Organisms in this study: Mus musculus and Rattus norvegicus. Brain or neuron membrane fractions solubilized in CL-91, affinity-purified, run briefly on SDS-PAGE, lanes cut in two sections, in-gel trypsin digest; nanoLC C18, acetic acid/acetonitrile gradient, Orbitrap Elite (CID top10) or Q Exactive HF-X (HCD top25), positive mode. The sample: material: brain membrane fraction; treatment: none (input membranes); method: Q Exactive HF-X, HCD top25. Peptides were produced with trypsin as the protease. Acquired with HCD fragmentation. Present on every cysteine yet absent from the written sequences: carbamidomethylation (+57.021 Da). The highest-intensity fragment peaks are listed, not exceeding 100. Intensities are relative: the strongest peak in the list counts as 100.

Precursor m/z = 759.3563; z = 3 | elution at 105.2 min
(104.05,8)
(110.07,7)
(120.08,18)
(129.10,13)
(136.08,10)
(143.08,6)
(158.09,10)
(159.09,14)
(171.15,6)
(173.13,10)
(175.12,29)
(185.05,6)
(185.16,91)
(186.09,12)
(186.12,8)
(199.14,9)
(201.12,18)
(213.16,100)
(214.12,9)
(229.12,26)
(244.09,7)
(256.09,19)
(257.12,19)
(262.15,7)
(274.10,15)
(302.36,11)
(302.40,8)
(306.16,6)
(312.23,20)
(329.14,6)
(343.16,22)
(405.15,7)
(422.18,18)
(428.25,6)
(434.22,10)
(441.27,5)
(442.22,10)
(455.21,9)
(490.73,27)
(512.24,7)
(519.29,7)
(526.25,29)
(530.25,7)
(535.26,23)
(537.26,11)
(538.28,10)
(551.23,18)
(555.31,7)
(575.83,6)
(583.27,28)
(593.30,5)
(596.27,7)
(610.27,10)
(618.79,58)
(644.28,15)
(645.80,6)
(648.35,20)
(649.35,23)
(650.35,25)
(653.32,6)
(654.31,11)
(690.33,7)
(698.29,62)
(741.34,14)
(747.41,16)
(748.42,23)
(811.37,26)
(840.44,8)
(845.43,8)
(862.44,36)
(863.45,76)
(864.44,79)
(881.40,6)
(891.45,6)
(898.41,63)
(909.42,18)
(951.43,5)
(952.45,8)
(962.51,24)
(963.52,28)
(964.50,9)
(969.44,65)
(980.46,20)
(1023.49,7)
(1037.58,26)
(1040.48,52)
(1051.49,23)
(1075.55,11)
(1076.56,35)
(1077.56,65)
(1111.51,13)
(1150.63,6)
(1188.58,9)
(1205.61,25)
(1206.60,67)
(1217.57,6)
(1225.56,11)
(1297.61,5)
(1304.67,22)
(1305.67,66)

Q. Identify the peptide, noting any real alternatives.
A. GWDREPPAAANAAASLFECSR (very strong)

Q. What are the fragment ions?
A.
mz,ion
120.08,immonium F
158.09,y1-NH3
159.09,immonium W
175.12,y1
214.12,int(AAA)
257.12,int(AAN)
262.15,y2
422.18,y3
455.21,b8^2
490.73,b9^2
512.24,y9-NH3^2
526.25,b10^2
551.23,y4
583.27,b11^2
610.27,b12-NH3^2
618.79,b12^2
644.28,b5
645.80,b13-NH3^2
654.31,b13^2
698.29,y5
741.34,b6
811.37,y6
898.41,y7
909.42,b8
951.43,y8-H2O
969.44,y8
980.46,b9
1023.49,a10
1040.48,y9
1051.49,b10
1111.51,y10
1225.56,y11
Looks chimeric with: LVVENVDVLTQMR, charge 2, m/z 758.41; its peaks: b2 213.16, y2 306.16, b3 312.23, y3 434.22, b4 441.27, y4 535.26, b5 555.31, y5 648.35, y6 747.41, y7 862.44, y9 1075.55